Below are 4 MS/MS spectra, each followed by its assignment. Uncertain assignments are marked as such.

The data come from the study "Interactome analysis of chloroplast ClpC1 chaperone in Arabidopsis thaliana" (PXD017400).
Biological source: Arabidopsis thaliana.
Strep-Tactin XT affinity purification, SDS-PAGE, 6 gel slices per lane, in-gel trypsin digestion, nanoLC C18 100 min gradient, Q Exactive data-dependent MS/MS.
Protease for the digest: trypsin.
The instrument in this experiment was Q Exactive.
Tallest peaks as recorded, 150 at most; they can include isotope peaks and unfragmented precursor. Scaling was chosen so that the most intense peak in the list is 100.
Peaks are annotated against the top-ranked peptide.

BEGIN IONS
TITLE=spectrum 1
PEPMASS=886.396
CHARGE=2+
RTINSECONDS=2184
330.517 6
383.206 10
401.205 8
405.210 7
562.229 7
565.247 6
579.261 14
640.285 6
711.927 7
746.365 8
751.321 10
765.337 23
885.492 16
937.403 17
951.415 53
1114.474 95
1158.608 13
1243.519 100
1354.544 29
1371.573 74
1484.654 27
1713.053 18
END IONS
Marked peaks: 405.210 [y3], 579.261 [y4], 765.337 [y5], 951.415 [y6], 1114.474 [y7], 1243.519 [y8], 1371.573 [y9], 1484.654 [y10], 401.205 [b4], 562.229 [y4-NH3], 1354.544 [y9-NH3], 640.285 [b6-H2O]
Leading candidate: GETLQEYWWC(+71.04)TER
ID confidence: highly likely, 90%
Precursor neutral mass: 1770.777 Da

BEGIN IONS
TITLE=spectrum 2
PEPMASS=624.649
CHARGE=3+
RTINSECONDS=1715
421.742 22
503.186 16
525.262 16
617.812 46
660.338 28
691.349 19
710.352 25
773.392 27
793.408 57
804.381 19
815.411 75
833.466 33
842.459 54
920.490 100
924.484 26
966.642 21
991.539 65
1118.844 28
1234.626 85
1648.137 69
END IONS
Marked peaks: 833.466 [y7], 920.490 [y8], 991.539 [y9], 1234.626 [y11], 617.812 [y11^2], 691.349 [y12^2]
Leading candidate: IDVYFNEASGGK(+57.02)YVPR
ID confidence: less likely, 35%
Precursor neutral mass: 1870.925 Da

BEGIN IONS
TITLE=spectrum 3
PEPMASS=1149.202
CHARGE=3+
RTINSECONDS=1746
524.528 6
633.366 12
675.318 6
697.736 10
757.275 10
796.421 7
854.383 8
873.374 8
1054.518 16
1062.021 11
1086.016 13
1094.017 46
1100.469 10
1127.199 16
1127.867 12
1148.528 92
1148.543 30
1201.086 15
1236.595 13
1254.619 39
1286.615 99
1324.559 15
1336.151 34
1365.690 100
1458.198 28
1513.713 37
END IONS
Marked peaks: 633.366 [y6], 796.421 [y7], 1054.518 [y9], 1365.690 [y12], 1094.017 [y21^2], 1201.086 [y23^2], 1236.595 [y24^2], 1458.198 [y28^2], 873.374 [b8], 1062.021 [y21-CH4SO^2], 757.275 [b7-NH3]
Leading candidate: MVGENNEVTAN(+0.98)VGGGSSSNKM(+15.99)PTLEEYGTNLTK
ID confidence: about even, 50%
Close rivals: MVGENN(+0.98)EVTANVGGGSSSNKM(+15.99)PTLEEYGTNLTK, less likely, 20%; MVGENNEVTANVGGGSSSNKM(+15.99)PTLEEYGTNLTK as its M+1 isotope, less likely, 5%; MVGENNEVTANVGGGSSSN(+0.98)KM(+15.99)PTLEEYGTNLTK, less likely, 5%
From protein: Chaperone protein ClpC1, chloroplastic (CLPC1, Q9FI56) | Position in protein: 234-266 | Protein's organism: Arabidopsis thaliana | Precursor neutral mass: 3444.584 Da

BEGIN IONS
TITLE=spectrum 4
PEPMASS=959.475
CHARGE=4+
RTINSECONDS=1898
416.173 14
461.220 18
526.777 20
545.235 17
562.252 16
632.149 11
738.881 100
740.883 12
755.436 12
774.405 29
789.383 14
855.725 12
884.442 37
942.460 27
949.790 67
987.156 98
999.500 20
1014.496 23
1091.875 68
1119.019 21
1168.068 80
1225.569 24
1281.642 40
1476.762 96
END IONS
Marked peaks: 755.436 [y7], 526.777 [y9^2], 1476.762 [y13], 738.881 [y13^2], 774.405 [y14^2], 884.442 [y16^2], 1168.068 [y22^2], 987.156 [y27^3], 1091.875 [y30^3], 461.220 [b5], 562.252 [b6], 545.235 [b6-NH3]
Leading candidate: GAANFTSQVIIM(+15.99)NHPGQIGN(+0.98)GYAPVLDC(+57.02)HTSHIAVK
ID confidence: highly likely, 85%
Precursor neutral mass: 3833.871 Da